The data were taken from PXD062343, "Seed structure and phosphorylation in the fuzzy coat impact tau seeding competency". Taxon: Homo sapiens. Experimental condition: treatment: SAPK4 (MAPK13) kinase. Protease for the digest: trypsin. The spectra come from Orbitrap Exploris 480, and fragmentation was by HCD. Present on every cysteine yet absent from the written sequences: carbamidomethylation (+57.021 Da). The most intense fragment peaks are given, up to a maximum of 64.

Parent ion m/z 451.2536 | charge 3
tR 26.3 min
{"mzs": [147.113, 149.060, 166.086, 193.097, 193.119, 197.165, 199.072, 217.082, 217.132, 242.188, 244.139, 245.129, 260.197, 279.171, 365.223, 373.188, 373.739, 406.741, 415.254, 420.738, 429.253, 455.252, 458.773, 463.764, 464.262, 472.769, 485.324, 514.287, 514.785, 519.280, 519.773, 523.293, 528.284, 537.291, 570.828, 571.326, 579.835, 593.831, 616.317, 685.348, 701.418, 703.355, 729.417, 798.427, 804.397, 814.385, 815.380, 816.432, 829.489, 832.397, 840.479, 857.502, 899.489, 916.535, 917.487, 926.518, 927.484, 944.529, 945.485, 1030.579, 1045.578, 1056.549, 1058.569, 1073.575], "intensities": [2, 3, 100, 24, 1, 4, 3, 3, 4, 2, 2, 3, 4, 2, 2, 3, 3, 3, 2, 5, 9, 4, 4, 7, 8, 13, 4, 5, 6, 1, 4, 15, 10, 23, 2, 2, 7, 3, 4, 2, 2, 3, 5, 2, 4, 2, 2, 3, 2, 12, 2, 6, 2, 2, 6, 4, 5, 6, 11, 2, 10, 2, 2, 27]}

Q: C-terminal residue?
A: F = phenylalanine.

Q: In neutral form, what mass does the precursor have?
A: Mass (neutral) 1350.739 Da, computed as (m/z − 1.00728) × 3.

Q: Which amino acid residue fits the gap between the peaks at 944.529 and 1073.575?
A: Measured gap 129.046 versus residue mass 129.043: a match to glutamate (E).

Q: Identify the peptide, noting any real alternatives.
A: KLSRPFQSEIF (confidence 0.90)

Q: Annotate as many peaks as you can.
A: [(166.09, "y1+"), (199.07, "internal-SE-H2O"), (217.08, "internal-SE"), (217.13, "internal-PF-CO"), (242.19, "b2+"), (244.14, "internal-SR"), (245.13, "internal-PF"), (279.17, "y2+"), (365.22, "b6++"), (373.19, "internal-PFQ"), (420.74, "b7-NH3++"), (429.25, "b7++"), (463.76, "b8-H2O++"), (464.26, "b8-NH3++"), (472.77, "b8++"), (485.32, "b4+"), (528.28, "b9-H2O++"), (537.29, "b9++"), (593.83, "b10++"), (840.48, "b7-NH3+"), (857.50, "b7+"), (916.54, "a8+"), (926.52, "b8-H2O+"), (944.53, "b8+"), (1045.58, "a9+"), (1056.55, "b9-NH3+"), (1073.58, "b9+")]

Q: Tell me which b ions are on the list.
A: b2, b4, b6, b7, b8, b9 and b10.

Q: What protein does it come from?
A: Mitogen-activated protein kinase 13 (MAPK13, O15264), residues 55 to 65.

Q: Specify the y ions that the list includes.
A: y1 and y2.